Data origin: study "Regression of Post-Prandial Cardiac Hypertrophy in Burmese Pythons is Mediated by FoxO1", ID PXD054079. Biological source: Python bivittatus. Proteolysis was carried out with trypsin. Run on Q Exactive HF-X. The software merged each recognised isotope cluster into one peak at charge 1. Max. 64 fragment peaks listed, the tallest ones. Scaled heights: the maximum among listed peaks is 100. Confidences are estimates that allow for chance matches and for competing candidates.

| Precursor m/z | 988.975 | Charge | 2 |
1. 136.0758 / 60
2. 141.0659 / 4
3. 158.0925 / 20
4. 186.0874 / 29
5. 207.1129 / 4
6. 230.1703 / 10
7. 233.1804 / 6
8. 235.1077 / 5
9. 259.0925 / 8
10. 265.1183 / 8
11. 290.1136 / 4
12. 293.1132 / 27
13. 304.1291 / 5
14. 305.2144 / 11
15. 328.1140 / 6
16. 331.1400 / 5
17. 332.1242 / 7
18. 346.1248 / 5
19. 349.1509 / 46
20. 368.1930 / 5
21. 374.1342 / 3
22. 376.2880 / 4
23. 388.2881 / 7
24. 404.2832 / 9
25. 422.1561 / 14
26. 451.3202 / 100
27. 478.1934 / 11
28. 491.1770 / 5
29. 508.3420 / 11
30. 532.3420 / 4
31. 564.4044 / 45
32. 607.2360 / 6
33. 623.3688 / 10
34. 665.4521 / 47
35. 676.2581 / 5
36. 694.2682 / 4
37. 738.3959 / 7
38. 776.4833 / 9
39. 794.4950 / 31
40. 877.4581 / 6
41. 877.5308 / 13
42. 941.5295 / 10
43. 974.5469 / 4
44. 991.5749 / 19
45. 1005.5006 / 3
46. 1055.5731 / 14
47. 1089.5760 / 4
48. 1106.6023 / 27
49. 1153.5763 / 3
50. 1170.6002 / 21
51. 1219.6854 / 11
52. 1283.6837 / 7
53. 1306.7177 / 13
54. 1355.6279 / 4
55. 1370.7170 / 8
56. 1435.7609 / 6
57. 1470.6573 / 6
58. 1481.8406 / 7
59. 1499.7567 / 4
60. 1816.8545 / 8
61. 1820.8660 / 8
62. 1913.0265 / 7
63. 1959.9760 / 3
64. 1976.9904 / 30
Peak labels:
mz,ion
451.3202,y1+
564.4044,y2+
665.4521,y3+
794.4950,y4+
941.5295,y5+
1055.5731,y6+
1170.6002,y7+
1283.6837,y8+
1370.7170,y9+
1499.7567,y10+
186.0874,b2+
349.1509,b3+
478.1934,b4+
607.2360,b5+
694.2682,b6+
776.4833,y4-H2O+
877.5308,y5-CH4SO+
991.5749,y6-CH4SO+
1106.6023,y7-CH4SO+
1153.5763,y7-NH3+
1219.6854,y8-CH4SO+
1306.7177,y9-CH4SO+
1435.7609,y10-CH4SO+
331.1400,b3-H2O+
332.1242,b3-NH3+
676.2581,b6-H2O+
158.0925,a2+
207.1129,int(AY-CO)
235.1077,int(AY)
259.0925,int(EE)
265.1183,int(YE-CO)
293.1132,int(YE)
328.1140,int(EES-H2O)
346.1248,int(EES)
422.1561,int(YEE)
136.0758,imm(Y)
305.2144,tag ion
Peptide candidates: {"NAYEESLDNM[Oxidation]ETLK[TMTpro]": "high, 99%"}
Formula: C77[13C]7H134N18[15N]2O32S
Theoretical neutral mass: 1975.9369 Da
Matched intensity: 78%
Backbone bonds with an ion: 12 of 13
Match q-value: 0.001
Protein: Myosin heavy chain, cardiac muscle isoform isoform X3 (LOC103050634, A0A9F2QWV4)
Taxon: Python bivittatus
Order not fixed by the main ion series: N1-A2